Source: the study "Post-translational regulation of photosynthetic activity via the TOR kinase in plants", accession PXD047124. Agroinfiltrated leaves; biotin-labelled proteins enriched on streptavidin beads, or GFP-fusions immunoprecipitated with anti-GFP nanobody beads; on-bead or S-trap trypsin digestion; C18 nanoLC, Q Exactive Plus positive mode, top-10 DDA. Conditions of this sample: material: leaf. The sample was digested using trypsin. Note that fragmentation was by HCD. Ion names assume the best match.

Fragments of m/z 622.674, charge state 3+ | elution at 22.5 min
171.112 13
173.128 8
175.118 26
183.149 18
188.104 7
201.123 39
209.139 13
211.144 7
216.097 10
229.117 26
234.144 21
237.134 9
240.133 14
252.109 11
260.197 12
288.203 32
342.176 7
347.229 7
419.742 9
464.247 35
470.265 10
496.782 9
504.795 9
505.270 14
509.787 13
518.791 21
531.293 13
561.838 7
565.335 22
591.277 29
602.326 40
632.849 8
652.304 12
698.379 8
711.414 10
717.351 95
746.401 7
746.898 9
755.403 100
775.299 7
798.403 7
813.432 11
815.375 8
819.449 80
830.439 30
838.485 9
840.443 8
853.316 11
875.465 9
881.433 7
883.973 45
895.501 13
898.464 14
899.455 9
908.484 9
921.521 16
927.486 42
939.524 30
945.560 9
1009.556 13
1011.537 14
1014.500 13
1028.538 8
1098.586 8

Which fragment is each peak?
y1 = 175.12, int. PI-CO = 183.15, a2 = 201.12, int. PI = 211.14, b2 = 229.12, y2 = 288.20, b7++ = 419.74, y8++ = 464.25, b8++ = 470.27, b9-H2O++ = 509.79, b9++ = 518.79, y4 = 531.29, y5 = 602.33, b11++ = 632.85, y6 = 717.35, y13-H2O++ = 746.40, y13-NH3++ = 746.90, y13++ = 755.40, y14++ = 819.45, y7 = 830.44, b7 = 838.49, y15-NH3++ = 875.47, y15++ = 883.97, b8-H2O = 921.52, y8 = 927.49, b8 = 939.52, y9 = 1028.54

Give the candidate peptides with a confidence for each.
VEKPRVETPIDANEIR
Assignment confidence: almost certain, 99%

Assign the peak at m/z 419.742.
That peak, m/z 419.742, is b7++: the first 7 residues (VEKPRVE), charge 2+.

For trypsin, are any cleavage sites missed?
Number missed: 1, directly after R5.

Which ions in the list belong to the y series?
y1, y2, y4, y5, y6, y7, y8, y9, y13, y14 and y15.